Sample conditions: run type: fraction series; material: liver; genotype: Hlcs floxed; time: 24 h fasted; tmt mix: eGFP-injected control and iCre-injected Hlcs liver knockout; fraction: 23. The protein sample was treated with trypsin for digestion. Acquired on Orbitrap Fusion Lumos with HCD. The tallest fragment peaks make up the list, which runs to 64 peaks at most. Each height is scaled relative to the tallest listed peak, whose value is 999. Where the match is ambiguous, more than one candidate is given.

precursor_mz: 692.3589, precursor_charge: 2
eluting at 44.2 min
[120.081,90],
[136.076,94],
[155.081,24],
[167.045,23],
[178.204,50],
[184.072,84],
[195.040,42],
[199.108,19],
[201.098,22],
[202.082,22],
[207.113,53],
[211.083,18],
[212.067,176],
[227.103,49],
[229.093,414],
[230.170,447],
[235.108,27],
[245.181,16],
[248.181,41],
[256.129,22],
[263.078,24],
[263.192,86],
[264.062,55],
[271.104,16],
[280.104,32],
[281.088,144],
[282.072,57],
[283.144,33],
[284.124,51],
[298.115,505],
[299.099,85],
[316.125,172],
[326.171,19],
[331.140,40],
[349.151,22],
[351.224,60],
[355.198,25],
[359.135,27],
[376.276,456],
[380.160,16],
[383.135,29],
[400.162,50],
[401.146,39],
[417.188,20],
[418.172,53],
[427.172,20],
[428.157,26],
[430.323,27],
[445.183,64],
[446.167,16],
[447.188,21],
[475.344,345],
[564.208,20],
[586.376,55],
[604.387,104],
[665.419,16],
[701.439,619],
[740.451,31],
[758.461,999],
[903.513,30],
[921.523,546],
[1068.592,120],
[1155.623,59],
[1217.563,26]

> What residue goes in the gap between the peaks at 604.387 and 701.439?
The separation is 97.052, consistent with proline (P) at residue mass 97.053.

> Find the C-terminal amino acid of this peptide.
K, lysine.

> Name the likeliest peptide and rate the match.
1) NNSFYGPEVK(tmt)	99%

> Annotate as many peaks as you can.
758.461,y5
701.439,y4
921.523,y6
298.115,b3-H2O
376.276,y1
230.170,intact tag
229.093,b2
475.344,y2
212.067,b2-NH3
316.125,b3
1068.592,y7
604.387,y3
136.076,imm Y
120.081,imm F
299.099,b3-NH3
184.072,NS-H2O internal
445.183,b4-H2O
1155.623,y8
586.376,y3-H2O
207.113,SF-CO internal
284.124,GPE internal
227.103,PE internal
331.140,NSF-H2O internal
740.451,y5-H2O
903.513,y6-H2O
235.108,SF internal
155.081,GP internal
202.082,NS internal
201.098,a2
349.151,NSF internal
447.188,YGPE internal
326.171,PEV internal
199.108,PE-CO internal
211.083,b2-H2O
446.167,b4-NH3

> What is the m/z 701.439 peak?
At m/z 701.439: y4, corresponding to the last 4 residues (PEVK), charge 1+.